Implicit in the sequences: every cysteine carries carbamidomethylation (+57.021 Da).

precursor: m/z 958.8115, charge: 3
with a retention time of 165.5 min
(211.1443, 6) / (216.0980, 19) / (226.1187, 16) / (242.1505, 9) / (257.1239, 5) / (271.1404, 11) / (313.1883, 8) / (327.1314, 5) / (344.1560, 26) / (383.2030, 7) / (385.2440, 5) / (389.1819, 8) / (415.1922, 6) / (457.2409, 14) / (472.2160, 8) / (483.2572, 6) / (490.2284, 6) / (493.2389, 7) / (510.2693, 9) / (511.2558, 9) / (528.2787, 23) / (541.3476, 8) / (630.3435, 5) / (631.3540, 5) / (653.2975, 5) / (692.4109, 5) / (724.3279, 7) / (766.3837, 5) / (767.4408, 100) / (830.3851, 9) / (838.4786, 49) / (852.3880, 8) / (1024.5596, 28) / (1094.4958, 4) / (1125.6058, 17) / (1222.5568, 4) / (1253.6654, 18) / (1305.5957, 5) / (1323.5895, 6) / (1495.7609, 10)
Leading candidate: SQQLAPQYTYAQGGQQTWAPERPLVG
Est. probability: 0.90
Formula: C128H192N36O40 | Calculated mass: 2873.4097 Da | Error: +1.0 ppm | Intensity explained: 84% | Order taken from the database: S1-Q2, P6-Q12, G13-Q15, P20-E21, P23-G26
Fragment matches: 385.2440 = y4 | 541.3476 = y5 | 767.4408 = y7 | 838.4786 = y8 | 1024.5596 = y9 | 1125.6058 = y10 | 1253.6654 = y11 | 1495.7609 = y14 | 216.0980 = b2 | 344.1560 = b3 | 457.2409 = b4 | 528.2787 = b5 | 327.1314 = b3-NH3 | 510.2693 = b5-H2O | 511.2558 = b5-NH3 | 211.1443 = internal PL | 226.1187 = internal PQ | 242.1505 = internal QL | 257.1239 = internal QQ | 313.1883 = internal QLA | 383.2030 = internal PER | 389.1819 = internal PQY | 415.1922 = internal GQQT | 490.2284 = internal PQYT | 653.2975 = internal PQYTY | 692.4109 = internal PERPLV | 724.3279 = internal PQYTYA

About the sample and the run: Biological source: Homo sapiens. Frag. method: HCD.